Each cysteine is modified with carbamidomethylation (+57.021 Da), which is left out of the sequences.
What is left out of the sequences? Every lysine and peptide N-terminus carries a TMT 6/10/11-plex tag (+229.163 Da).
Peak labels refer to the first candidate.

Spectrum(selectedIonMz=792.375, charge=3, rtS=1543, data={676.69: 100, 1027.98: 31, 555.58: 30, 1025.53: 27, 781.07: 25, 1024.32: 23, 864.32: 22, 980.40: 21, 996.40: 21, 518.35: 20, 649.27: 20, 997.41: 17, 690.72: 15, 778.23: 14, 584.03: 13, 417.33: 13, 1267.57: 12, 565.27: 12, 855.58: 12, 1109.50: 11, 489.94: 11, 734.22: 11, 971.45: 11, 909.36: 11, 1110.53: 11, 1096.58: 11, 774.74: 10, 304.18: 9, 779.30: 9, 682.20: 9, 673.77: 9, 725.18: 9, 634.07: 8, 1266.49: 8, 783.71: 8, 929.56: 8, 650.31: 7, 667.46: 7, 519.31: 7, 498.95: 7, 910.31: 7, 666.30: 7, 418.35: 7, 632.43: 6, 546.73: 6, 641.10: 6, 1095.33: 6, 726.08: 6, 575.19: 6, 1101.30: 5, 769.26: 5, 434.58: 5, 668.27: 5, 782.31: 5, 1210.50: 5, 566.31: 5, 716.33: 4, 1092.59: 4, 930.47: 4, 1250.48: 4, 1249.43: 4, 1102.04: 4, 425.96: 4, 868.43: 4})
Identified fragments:
- y2, 304.18
- y3, 417.33
- y4, 518.35
- y5, 649.27
- y6, 778.23
- y7, 909.36
- y8, 1024.32
- y9, 1095.33
- y11, 1266.49
- y11++, 634.07
- y12++, 690.72
- y15++, 855.58
- b3, 565.27
- b4, 666.30
- b6, 868.43
- b7, 996.40
- b8, 1109.50
- b9++, 584.03
- b11++, 676.69
- b12++, 734.22
- b14++, 864.32
- b15++, 929.56
- b16++, 980.40
- y11-NH3, 1249.43
- b11-H2O++, 667.46
- y4 isotope, 519.31
- b3 isotope, 566.31
- y5 isotope, 650.31
- y6 isotope, 779.30
- y7 isotope, 910.31
- b7 isotope, 997.41
Proposed peptide: STFTDSQLGNADMEMTLER, 99%
Elemental formula: C95[13C]4H160N25[15N]O37S2 | Share of listed intensity explained: 59% | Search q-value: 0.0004 | Measured neutral mass: 2374.103 Da

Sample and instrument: The sample was taken from Homo sapiens. Sample conditions: material: cells (streptavidin-enriched proximity-labeled proteins); genotype: doxycycline-inducible AT1R-APEX overexpression; extract: biotin-streptavidin enrichment; method: TMT multiplexed labeling, Orbitrap. Digestion protease: trypsin. Fragmentation used: CID. Fragment tolerance: 0.5 m/z.